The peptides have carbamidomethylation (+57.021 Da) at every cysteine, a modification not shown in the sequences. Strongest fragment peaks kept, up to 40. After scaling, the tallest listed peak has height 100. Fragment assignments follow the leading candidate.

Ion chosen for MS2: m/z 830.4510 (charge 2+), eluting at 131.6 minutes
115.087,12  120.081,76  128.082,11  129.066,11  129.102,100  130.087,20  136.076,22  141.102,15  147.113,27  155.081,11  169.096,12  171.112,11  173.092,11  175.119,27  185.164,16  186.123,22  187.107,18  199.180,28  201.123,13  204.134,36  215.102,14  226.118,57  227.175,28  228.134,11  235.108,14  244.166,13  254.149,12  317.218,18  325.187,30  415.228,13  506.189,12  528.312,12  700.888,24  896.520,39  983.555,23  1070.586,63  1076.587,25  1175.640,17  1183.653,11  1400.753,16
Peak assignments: 147.113 = y1+ +K, 204.134 = y2+ +G, 317.218 = y3+ +I, 1076.587 = y10+, 1175.640 = y11+ +V, 1400.753 = y13+ +PQ, 700.888 = y13++, 129.102 = y1-H2O+, 130.087 = y1-NH3+, 186.123 = y2-H2O+, 187.107 = y2-NH3+, 325.187 = PQV internal
Best match: KMPQVSTDTLLEIGK
Chance of being right: 90%
Molecular formula: C72H126N18O24S
Monoisotopic mass: 1658.8913 Da
Mass error: -2.3 ppm
Share of listed intensity explained: 37%
Bond coverage: 6 of 14
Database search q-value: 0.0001
Protein: Albumin (LOC751979, A0A674HGM4)
Location: 442-456
Organism: Taeniopygia guttata
Neutral mass: 1658.887 Da
Order not fixed by the main ion series: K1-M2, P3-Q4, S6-E12

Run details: Organism of origin: Taeniopygia guttata. Sample conditions: run type: fraction series; extract: RIPA buffer protein extract, SDS-PAGE in-gel tryptic digest. The peptides come from proteins digested with trypsin. MS/MS on Q Exactive, fragmentation by HCD.